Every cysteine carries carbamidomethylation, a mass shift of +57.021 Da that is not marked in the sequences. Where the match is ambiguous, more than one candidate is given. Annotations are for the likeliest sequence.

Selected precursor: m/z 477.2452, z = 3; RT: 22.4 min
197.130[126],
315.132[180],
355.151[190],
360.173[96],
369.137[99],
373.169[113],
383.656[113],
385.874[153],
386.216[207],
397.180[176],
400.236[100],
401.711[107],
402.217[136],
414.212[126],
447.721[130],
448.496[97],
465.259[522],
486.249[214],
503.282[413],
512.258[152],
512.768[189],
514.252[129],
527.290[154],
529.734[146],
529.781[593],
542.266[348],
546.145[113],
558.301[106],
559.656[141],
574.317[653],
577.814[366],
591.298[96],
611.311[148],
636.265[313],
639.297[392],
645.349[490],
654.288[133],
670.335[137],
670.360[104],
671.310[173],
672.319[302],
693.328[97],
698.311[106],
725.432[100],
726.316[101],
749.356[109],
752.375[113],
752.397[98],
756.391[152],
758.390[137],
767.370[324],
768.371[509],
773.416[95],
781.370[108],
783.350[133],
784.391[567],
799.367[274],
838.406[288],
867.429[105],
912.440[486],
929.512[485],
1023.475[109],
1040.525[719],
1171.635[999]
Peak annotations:
- y4, 503.282
- y5, 574.317
- y6, 645.349
- y7, 773.416
- y8, 929.512
- y8++, 465.259
- y9++, 529.781
- y10, 1171.635
- y4-NH3, 486.249
- y7-NH3, 756.391
- y10-NH3++, 577.814
- b6-H2O, 767.370
- b7-H2O, 838.406
- internal LERQ, 527.290
ID: EELERQAADQIK - 99%
Mods: none
Calculated monoisotopic mass: 1428.7209 Da
Intensity explained: 39%
Bond coverage: 7 of 11
Taxon: Bos taurus

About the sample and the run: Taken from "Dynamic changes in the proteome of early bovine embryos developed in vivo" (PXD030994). The material is from Bos taurus. Recorded for this sample: strain: Holstein (donor dams); material: pooled embryos; setting: developed in vivo; time: blastocyst. Digestion enzyme: trypsin. Spectrometer: timsTOF Pro.